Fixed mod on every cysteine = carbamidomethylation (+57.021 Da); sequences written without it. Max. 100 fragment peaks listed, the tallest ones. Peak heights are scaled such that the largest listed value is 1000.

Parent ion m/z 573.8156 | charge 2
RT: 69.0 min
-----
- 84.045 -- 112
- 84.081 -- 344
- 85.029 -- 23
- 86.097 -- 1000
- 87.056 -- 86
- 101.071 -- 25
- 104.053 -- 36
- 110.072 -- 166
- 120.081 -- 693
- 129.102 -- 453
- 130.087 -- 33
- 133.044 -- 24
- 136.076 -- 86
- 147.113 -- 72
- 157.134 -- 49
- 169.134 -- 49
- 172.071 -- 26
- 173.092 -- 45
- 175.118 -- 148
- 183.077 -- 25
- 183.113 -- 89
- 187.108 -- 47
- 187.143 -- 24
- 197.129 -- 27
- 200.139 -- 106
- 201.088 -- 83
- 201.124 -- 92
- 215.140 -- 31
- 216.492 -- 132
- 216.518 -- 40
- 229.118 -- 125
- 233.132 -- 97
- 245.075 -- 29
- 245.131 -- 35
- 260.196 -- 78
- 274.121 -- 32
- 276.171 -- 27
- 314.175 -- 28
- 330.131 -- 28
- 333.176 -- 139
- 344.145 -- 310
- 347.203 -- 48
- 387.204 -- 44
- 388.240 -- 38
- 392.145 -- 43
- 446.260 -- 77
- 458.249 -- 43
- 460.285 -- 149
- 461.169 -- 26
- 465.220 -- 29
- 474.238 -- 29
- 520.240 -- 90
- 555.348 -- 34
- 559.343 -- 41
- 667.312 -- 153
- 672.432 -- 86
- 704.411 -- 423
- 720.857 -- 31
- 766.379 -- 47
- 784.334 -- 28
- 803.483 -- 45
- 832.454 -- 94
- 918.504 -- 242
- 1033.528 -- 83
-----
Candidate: LDDVMLITAR
Assignment confidence: 99%
Modifications: none | Chemical formula: C49H87N13O16S | Error: +4.5 ppm | Matched intensity: 39% | Taxon: Streptococcus mutans | Observed mass: 1145.617 Da | Order taken from the database: M5-L6, T8-A9
Explained peaks: 86.097 = Imm-L/I, 704.411 = y6, 344.145 = b3, 918.504 = y8, 460.285 = y4, 175.118 = y1, 229.118 = b2, 201.124 = a2, 1033.528 = y9, 347.203 = y3, 803.483 = y7, 104.053 = Imm-M, 330.131 = int(DDV), 461.169 = int(DDVM)

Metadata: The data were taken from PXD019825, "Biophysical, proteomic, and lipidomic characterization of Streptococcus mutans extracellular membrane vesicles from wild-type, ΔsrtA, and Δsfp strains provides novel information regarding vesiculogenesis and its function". Organism(s): Streptococcus mutans serotype C. Recorded for this sample: material: cytoplasmic membrane; medium: Terleckyj defined medium; genotype: srtA deletion. Peptides were produced with trypsin as the protease. The measurements were made on Q Exactive HF.